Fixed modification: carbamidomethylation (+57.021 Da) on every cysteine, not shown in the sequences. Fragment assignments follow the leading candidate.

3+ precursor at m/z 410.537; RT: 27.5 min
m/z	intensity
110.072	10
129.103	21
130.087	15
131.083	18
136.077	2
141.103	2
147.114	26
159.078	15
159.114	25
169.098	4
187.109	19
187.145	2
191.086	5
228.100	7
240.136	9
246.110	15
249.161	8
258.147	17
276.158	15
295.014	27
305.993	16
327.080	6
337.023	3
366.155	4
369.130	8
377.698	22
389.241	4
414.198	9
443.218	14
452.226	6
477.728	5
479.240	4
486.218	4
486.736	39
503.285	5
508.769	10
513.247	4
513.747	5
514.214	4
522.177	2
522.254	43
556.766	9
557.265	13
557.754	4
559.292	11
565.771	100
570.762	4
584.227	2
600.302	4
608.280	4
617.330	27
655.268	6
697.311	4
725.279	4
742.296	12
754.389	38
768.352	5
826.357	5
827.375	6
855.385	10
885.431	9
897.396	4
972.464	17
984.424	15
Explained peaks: 110.072 -> imm H | 129.103 -> y1-18 | 130.087 -> y1-17 | 131.083 -> int(SA-28) | 147.114 -> y1 | 159.078 -> int(SA) | 159.114 -> a2 | 169.098 -> b2-18 | 187.109 -> b2 | 228.100 -> int(SAS-18) | 240.136 -> b3-18 | 246.110 -> int(SAS) | 258.147 -> b3 | 276.158 -> y2 | 366.155 -> int(HNN) | 377.698 -> y6(2+) | 389.241 -> y3 | 443.218 -> y7(2+) | 477.728 -> b9(2+) | 479.240 -> int(HNNI) | 486.736 -> y8(2+) | 503.285 -> y4 | 513.247 -> y9-18(2+) | 513.747 -> y9-18(2+) 13C | 522.254 -> y9(2+) | 556.766 -> y10-18(2+) | 565.771 -> y10(2+) | 600.302 -> y5-17 | 617.330 -> y5 | 754.389 -> y6 | 885.431 -> y7 | 972.464 -> y8
Top hit: VSASMHNNIEK
Confidence: confident, 99%
Formula: C50H84N16O18S | Calculated mass: 1228.5870 Da | Share of listed intensity explained: 72% | Protein's organism: Homo sapiens | Neutral mass: 1228.589 Da

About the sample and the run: Sample organism: Homo sapiens. The experiment used HCD for fragmentation.